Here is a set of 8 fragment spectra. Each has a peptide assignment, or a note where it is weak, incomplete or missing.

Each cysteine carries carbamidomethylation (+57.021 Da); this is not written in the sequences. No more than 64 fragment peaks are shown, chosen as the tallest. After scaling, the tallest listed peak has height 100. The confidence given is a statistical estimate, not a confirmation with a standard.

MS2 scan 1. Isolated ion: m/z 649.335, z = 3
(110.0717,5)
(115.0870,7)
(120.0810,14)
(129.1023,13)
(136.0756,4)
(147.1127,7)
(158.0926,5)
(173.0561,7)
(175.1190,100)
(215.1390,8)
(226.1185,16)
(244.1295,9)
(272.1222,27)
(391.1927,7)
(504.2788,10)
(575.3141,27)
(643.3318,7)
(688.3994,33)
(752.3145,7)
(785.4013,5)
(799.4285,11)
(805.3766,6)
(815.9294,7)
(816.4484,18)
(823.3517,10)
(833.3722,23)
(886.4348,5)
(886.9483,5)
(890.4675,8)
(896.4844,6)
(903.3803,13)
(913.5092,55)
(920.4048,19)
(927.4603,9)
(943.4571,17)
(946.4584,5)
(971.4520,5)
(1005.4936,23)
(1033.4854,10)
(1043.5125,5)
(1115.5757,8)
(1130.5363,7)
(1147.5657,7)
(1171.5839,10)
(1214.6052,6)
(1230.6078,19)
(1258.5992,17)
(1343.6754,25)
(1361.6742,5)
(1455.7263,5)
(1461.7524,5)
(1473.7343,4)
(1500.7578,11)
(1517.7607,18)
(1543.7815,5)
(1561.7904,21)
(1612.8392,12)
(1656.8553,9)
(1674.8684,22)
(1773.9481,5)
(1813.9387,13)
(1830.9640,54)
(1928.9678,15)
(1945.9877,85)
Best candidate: DGVLTVEAPLPQLAITDR with a calcium ion in place of two protons (+37.947 Da); the site is not settled
Confidence: 0.90
Assignments: 158.0926 y1-NH3+; 173.0561 b2+; 175.1190 y1+; 215.1390 int LT; 226.1185 int PQ; 244.1295 a3+; 272.1222 b3+; 391.1927 y3+; 504.2788 y4+; 575.3141 y5+; 643.3318 prec-H2O+++; 688.3994 y6+; 752.3145 b7+; 799.4285 y7-NH3+; 823.3517 b8+; 896.4844 y8-NH3+; 913.5092 y8+; 920.4048 b9+; 1005.4936 a10+; 1033.4854 b10+; 1130.5363 b11+; 1230.6078 a12+; 1258.5992 b12+; 1343.6754 y12-H2O+; 1361.6742 y12+; 1543.7815 y14-H2O+; 1561.7904 y14+; 1656.8553 b16+; 1674.8684 y15+; 1773.9481 y16+; 1813.9387 y17-NH3+; 1830.9640 y17+; 1945.9877 prec+

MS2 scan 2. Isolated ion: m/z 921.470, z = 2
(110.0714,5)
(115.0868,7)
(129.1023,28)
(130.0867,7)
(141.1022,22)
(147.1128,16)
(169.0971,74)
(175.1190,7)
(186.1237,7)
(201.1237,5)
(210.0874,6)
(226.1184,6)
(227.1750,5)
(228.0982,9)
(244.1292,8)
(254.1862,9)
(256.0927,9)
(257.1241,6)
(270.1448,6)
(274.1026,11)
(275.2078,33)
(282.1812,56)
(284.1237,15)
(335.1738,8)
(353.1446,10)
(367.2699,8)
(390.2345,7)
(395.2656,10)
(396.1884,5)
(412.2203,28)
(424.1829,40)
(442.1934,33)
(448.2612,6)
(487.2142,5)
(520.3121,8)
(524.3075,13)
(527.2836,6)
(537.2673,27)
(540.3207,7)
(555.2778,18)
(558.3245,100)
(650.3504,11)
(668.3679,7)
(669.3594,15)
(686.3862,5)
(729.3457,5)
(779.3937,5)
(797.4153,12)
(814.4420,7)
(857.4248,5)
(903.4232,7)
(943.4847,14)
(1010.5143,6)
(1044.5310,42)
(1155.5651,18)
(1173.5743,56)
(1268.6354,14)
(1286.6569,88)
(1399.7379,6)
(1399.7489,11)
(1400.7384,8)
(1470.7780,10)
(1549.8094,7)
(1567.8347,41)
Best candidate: N[Deamidated]GTPAILETEQQPADKK at M+1
Confidence: 0.90
Assignments: 129.1023 y1-H2O+; 130.0867 y1-NH3+; 141.1022 int PA-CO; 147.1128 y1+; 169.0971 int PA; 226.1184 int QP; 227.1750 int IL; 244.1292 int DK; 256.0927 b3-H2O+; 257.1241 int QQ; 270.1448 int TPA; 274.1026 b3+; 275.2078 y2+; 282.1812 int PAI; 284.1237 int PAD; 353.1446 b4-H2O+; 390.2345 y3+; 395.2656 int PAIL; 412.2203 int PADK; 424.1829 b5-H2O+; 442.1934 b5+; 487.2142 int TEQQ; 524.3075 int PAILE; 527.2836 a6+; 537.2673 b6-H2O+; 555.2778 b6+; 558.3245 y5+; 650.3504 b7-H2O+; 668.3679 b7+; 669.3594 y6-NH3+; 686.3862 y6+; 779.3937 b8-H2O+; 814.4420 y7+; 943.4847 y8+; 1044.5310 y9+; 1173.5743 y10+; 1286.6569 y11+; 1399.7379 y12+; 1400.7384 y12+ isotope; 1470.7780 y13+; 1549.8094 y14-H2O+; 1567.8347 y14+

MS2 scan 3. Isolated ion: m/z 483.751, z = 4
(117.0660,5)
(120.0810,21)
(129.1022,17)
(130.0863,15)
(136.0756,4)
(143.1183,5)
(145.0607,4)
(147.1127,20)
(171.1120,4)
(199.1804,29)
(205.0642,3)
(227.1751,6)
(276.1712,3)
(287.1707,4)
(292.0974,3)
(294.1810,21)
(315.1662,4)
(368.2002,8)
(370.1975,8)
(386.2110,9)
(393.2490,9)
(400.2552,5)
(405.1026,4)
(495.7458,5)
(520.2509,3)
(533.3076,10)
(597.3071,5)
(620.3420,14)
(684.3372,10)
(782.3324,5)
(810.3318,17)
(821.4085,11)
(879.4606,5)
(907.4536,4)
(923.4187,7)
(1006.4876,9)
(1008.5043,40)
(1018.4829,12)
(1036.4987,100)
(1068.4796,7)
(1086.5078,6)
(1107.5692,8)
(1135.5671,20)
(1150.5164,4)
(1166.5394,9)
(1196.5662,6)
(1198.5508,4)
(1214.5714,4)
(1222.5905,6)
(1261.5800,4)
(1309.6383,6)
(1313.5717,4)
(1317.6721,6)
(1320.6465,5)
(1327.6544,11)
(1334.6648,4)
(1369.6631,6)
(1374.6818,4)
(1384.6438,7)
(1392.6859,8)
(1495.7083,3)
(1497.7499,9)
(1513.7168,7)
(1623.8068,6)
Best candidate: ILGSGLLQSEVLSGM[Oxidation]VFK and a calcium ion in place of two protons (+37.947 Da), position not fixed by the fragments
Confidence: 0.90
Assignments: 117.0660 int GS-CO; 120.0810 immonium F; 129.1022 y1-H2O+; 130.0863 y1-NH3+; 143.1183 int LG-CO; 145.0607 int GS; 147.1127 y1+; 171.1120 int LG; 199.1804 a2+; 205.0642 int GM[Oxidation]; 227.1751 b2+; 276.1712 y2-H2O+; 292.0974 int SGM[Oxidation]; 294.1810 y2+; 315.1662 int LGSG; 393.2490 y3+; 533.3076 y5-CH4SO+; 597.3071 y5+; 620.3420 y6-CH4SO+; 684.3372 y6+; 879.4606 y8-NH3+; 1008.5043 a10+; 1018.4829 b10-H2O+; 1036.4987 b10+; 1086.5078 y10-CH4SO+; 1107.5692 a11+; 1135.5671 b11+; 1150.5164 y10+; 1214.5714 y11-CH4SO+; 1317.6721 b13-H2O+; 1327.6544 y12-CH4SO+; 1374.6818 b14-H2O+

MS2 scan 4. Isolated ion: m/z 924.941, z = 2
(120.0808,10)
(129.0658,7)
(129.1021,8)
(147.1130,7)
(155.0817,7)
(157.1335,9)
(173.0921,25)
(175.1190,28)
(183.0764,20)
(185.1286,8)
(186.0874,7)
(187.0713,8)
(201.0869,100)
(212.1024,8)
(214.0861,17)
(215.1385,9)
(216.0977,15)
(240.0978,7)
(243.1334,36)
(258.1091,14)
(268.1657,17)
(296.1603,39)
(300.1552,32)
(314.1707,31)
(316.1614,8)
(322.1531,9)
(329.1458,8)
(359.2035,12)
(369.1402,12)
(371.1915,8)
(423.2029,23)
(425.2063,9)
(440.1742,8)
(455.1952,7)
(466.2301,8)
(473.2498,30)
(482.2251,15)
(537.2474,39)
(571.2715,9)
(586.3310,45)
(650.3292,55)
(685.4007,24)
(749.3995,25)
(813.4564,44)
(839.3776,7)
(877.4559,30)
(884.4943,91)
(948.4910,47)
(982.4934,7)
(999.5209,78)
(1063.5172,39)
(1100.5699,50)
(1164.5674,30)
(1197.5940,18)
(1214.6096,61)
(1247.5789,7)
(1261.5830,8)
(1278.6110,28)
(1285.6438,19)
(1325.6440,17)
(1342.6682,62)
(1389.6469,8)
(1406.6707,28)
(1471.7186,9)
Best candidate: EALEGANTN[Deamidated]AQVLNTM[Oxidation]R
Confidence: 0.99
Assignments: 129.0658 int GA; 157.1335 int AL-CO; 173.0921 a2+; 175.1190 y1+; 183.0764 b2-H2O+; 185.1286 int AL; 186.0874 int AN; 187.0713 int EG; 201.0869 b2+; 215.1385 int LE-CO; 216.0977 int NT; 240.0978 int EGA-H2O; 243.1334 int LE; 258.1091 int EGA; 296.1603 b3-H2O+; 300.1552 int LEG; 314.1707 b3+; 322.1531 y2+; 359.2035 y3-CH4SO+; 371.1915 int ALEG; 423.2029 y3+; 425.2063 b4-H2O+; 473.2498 y4-CH4SO+; 482.2251 b5-H2O+; 537.2474 y4+; 571.2715 b6+; 586.3310 y5-CH4SO+; 650.3292 y5+; 685.4007 y6-CH4SO+; 749.3995 y6+; 813.4564 y7-CH4SO+; 877.4559 y7+; 884.4943 y8-CH4SO+; 948.4910 y8+; 999.5209 y9-CH4SO+; 1063.5172 y9+; 1100.5699 y10-CH4SO+; 1164.5674 y10+; 1214.6096 y11-CH4SO+; 1261.5830 y11-NH3+; 1278.6110 y11+; 1285.6438 y12-CH4SO+; 1342.6682 y13-CH4SO+; 1389.6469 y13-NH3+; 1406.6707 y13+; 1471.7186 y14-CH4SO+

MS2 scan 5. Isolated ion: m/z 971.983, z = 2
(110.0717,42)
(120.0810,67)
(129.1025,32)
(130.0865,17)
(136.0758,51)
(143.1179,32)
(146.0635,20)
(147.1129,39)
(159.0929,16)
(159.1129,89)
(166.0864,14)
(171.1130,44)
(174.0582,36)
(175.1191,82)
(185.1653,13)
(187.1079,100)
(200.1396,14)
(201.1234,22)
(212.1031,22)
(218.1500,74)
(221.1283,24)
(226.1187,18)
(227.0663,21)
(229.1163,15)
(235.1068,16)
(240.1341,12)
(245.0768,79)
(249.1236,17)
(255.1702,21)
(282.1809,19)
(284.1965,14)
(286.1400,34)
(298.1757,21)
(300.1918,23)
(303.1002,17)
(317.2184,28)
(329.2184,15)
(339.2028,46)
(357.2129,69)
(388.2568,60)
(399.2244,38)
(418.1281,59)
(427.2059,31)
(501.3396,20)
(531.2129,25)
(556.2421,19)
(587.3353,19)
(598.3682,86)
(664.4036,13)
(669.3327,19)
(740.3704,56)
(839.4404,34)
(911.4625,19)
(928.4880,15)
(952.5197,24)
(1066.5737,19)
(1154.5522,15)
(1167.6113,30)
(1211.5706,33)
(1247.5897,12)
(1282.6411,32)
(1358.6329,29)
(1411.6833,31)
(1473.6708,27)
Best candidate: SVIGIDFGNESCYIAVAK
Confidence: 0.99
Assignments: 120.0810 immonium F; 129.1025 y1-H2O+; 130.0865 y1-NH3+; 136.0758 immonium Y; 143.1179 int IG-CO; 147.1129 y1+; 159.1129 a2+; 171.1130 int IG; 187.1079 b2+; 200.1396 y2-H2O+; 201.1234 y2-NH3+; 218.1500 y2+; 229.1163 int ID; 282.1809 b3-H2O+; 284.1965 int IGI; 286.1400 int GID; 300.1918 b3+; 317.2184 y3+; 329.2184 a4+; 339.2028 b4-H2O+; 357.2129 b4+; 388.2568 y4+; 399.2244 int IGID; 501.3396 y5+; 664.4036 y6+; 911.4625 y8+; 1154.5522 y10+; 1211.5706 y11+; 1358.6329 y12+; 1473.6708 y13+

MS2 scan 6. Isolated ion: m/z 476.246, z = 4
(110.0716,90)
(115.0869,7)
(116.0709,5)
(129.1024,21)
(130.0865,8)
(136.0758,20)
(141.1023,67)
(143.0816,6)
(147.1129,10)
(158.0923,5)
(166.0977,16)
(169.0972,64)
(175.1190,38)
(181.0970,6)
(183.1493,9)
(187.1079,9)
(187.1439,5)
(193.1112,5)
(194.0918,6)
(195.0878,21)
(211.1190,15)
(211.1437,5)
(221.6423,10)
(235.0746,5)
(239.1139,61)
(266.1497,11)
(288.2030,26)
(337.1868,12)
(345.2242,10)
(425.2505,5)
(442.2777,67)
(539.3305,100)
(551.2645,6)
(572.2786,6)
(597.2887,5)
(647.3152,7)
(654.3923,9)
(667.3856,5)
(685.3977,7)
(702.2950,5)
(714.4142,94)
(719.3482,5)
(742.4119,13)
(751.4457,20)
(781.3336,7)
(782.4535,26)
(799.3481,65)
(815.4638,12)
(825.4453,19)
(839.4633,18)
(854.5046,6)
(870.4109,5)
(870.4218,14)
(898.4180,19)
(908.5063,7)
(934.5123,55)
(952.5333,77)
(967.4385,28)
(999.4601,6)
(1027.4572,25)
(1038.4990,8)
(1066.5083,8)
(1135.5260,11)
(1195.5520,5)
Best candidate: PAPAPPQHHSDVEPPAVR
Confidence: 0.90
Assignments: 110.0716 immonium H; 141.1023 a2+; 158.0923 y1-NH3+; 169.0972 b2+; 175.1190 y1+; 221.6423 y4++; 266.1497 b3+; 337.1868 b4+; 345.2242 y3+; 425.2505 y4-NH3+; 442.2777 y4+; 539.3305 y5+; 597.2887 int PPQHH; 702.2950 int PQHHSD; 1135.5260 b11+

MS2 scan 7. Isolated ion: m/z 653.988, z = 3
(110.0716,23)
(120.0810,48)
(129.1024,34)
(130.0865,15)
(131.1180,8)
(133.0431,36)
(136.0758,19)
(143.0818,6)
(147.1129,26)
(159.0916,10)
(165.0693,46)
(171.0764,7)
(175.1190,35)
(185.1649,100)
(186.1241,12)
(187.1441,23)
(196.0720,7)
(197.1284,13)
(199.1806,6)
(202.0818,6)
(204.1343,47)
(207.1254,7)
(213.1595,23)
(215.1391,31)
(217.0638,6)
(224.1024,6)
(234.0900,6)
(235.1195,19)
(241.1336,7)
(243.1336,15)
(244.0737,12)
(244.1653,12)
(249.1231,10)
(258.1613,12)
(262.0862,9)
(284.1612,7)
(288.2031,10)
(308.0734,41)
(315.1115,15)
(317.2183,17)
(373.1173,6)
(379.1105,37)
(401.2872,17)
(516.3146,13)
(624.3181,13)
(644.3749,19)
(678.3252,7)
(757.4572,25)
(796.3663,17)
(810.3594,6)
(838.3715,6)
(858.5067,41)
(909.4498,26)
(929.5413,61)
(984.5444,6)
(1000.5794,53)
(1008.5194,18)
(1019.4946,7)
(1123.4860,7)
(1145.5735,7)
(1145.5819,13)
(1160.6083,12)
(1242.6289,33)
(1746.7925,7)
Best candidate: VLCTENPHVLGDCFIGK at M+1
Confidence: 0.50
Runners-up: VICTENPHVLGDCFIGK at M+1 [0.50]
Assignments, assuming the first: 110.0716 immonium H; 120.0810 immonium F; 129.1024 y1-H2O+; 130.0865 y1-NH3+; 133.0431 immonium C(cam); 147.1129 y1+; 185.1649 a2+; 186.1241 y2-H2O+; 204.1343 y2+; 213.1595 b2+; 317.2183 y3+; 624.3181 y5+; 796.3663 y7+; 909.4498 y8+; 1008.5194 y9+; 1145.5735 y10+; 1242.6289 y11+; 1746.7925 y15+

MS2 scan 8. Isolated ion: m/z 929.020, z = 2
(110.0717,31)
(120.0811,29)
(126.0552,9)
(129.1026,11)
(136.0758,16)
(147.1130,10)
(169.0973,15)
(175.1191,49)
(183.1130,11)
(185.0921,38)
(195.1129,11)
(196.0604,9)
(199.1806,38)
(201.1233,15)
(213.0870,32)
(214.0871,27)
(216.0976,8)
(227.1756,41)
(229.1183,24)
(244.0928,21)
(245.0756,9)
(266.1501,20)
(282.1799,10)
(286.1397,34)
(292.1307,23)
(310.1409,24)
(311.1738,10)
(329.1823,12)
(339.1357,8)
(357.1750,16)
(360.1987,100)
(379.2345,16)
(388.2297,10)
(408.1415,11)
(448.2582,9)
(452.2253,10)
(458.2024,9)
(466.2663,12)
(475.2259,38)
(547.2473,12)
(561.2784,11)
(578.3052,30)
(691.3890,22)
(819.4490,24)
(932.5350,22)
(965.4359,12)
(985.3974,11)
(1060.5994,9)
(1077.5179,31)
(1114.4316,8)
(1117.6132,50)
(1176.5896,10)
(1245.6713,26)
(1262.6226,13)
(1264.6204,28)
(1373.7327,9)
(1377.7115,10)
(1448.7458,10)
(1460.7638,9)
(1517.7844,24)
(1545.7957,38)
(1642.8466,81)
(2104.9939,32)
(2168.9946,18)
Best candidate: ILLGSQQGQLQIW[Trp->Kynurenin]NVR
Confidence: 0.45
Runners-up: ILLGSQQGQLQLW[Trp->Kynurenin]NVR [0.45]
Assignments, assuming the first: 175.1191 y1+; 199.1806 a2+; 227.1756 b2+; 388.2297 y3+; 561.2784 y4-NH3+; 578.3052 y4+; 691.3890 y5+; 819.4490 y6+; 932.5350 y7+; 1060.5994 y8+; 1117.6132 y9+; 1245.6713 y10+; 1373.7327 y11+; 1460.7638 y12+; 1517.7844 y13+

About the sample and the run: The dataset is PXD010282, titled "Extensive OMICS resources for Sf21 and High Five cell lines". The study covers Spodoptera frugiperda and Trichoplusia ni. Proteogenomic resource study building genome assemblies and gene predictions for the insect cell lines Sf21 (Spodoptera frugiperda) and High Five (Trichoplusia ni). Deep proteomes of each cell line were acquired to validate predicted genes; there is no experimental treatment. Proteins were digested with trypsin. Multiply charged fragments may be listed at their singly charged m/z, since the data were charge-deconvoluted.